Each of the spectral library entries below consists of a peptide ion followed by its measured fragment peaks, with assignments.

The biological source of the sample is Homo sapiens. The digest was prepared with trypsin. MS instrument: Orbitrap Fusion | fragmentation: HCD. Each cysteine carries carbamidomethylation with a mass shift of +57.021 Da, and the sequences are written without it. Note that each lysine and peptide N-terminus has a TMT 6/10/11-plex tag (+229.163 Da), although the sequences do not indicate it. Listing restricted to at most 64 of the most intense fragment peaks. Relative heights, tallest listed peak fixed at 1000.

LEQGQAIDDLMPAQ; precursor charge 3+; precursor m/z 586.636
1312.693 (86) "b10", 1199.611 (523) "b9", 1182.584 (43) "b9-NH3", 969.560 (77) "b7", 925.521 (100)
856.473 (868) "b6", 839.442 (84) "b6-NH3", 828.479 (54) "a6", 813.467 (69), 785.436 (637) "b5"
776.469 (42), 757.440 (124) "a5", 727.430 (56), 674.401 (88), 663.387 (60)
657.378 (294) "b4", 627.864 (43), 622.340 (49), 613.386 (59), 610.387 (80)
600.355 (527) "b3", 592.344 (59), 572.364 (87) "a3", 534.344 (54), 514.317 (55)
505.318 (48), 489.322 (72), 479.612 (58), 475.186 (42) "int DDLM", 472.296 (304) "b2"
446.207 (57) "y4", 428.740 (271), 415.183 (109) "int AIDD", 395.233 (54), 393.221 (175)
376.275 (222), 344.145 (239) "int IDD", 343.254 (127) "b1", 337.705 (148), 329.192 (122)
326.170 (47), 315.166 (1000) "y3", 305.698 (47), 300.681 (93), 300.137 (46) "int MPA"
298.138 (53) "y3-NH3", 248.180 (70), 230.170 (129) "tag ion", 229.118 (45) "int ID", 218.113 (276) "y2"
201.123 (51) "int ID-CO", 201.087 (44) "y2-NH3", 186.087 (96) "int QG", 173.464 (85), 173.454 (154)
169.097 (246) "int PA", 157.134 (58), 147.076 (620) "y1", 141.102 (140) "int PA-CO", 136.075 (53)
120.081 (79), 110.071 (46), 104.053 (109) "imm(M)", 101.071 (109) "imm(Q)"
How sure: 0.99